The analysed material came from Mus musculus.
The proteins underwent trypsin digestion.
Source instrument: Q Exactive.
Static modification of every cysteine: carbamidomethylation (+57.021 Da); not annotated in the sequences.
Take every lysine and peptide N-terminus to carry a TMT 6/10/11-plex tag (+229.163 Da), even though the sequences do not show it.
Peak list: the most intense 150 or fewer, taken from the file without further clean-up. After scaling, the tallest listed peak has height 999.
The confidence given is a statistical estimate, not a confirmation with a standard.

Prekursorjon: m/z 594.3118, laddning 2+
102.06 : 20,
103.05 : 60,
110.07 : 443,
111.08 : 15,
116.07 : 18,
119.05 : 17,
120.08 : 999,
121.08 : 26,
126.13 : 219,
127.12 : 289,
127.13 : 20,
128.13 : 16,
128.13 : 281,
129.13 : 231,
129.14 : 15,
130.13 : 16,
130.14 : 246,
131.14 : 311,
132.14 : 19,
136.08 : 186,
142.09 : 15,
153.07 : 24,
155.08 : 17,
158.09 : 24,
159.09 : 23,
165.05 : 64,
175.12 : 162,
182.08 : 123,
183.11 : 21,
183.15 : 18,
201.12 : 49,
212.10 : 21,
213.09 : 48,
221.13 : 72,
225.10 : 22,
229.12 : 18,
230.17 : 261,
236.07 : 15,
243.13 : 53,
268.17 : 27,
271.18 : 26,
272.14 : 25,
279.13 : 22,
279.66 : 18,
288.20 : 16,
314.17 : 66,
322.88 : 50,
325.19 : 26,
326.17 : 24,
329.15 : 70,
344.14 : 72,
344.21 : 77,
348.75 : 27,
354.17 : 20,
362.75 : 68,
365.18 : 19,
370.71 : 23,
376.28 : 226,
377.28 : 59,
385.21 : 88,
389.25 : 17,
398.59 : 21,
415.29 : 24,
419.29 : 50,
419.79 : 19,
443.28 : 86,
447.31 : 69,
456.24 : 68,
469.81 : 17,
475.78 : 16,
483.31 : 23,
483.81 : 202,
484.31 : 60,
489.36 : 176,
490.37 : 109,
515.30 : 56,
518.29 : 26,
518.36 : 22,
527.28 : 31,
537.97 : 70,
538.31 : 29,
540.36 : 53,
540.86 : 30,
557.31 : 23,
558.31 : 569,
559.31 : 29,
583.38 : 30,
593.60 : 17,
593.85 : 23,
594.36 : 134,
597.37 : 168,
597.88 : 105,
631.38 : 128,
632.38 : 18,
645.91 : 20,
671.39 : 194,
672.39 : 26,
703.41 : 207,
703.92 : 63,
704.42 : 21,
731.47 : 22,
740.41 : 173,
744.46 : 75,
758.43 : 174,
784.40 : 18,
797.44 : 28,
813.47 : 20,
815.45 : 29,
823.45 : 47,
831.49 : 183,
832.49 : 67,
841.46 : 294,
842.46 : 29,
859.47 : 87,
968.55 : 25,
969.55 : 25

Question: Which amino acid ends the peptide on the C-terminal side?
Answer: Tyrosine, Y.

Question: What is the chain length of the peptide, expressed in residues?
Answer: 8 residues long.

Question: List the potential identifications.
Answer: NVDLSTFY (very strong)

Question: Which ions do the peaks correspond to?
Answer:
  120.08 imm. F
  121.08 imm. F isotope
  126.13 reporter ion
  127.12 reporter ion
  127.13 reporter ion
  128.13 reporter ion
  128.13 reporter ion
  129.13 reporter ion
  129.14 reporter ion
  130.13 reporter ion
  130.14 reporter ion
  131.14 reporter ion
  132.14 reporter ion isotope
  136.08 imm. Y
  182.08 y1+
  183.11 LS-H2O internal
  201.12 LS internal
  229.12 DL internal
  230.17 intact tag
  329.15 y2+
  344.21 b1+
  415.29 a2+
  443.28 b2+
  558.31 b3+
  559.31 b3+ isotope
  671.39 b4+
  672.39 b4+ isotope
  740.41 b5-H2O+
  758.43 b5+
  841.46 b6-H2O+
  842.46 b6-H2O+ isotope
  859.47 b6+

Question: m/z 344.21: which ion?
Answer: Ion: b1+. m/z: 344.21. Corresponds to the first residue (N), charge 1+.

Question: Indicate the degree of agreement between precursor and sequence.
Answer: theoretical_mz=594.3109; error=+1.5 ppm.

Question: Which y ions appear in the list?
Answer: y1 and y2.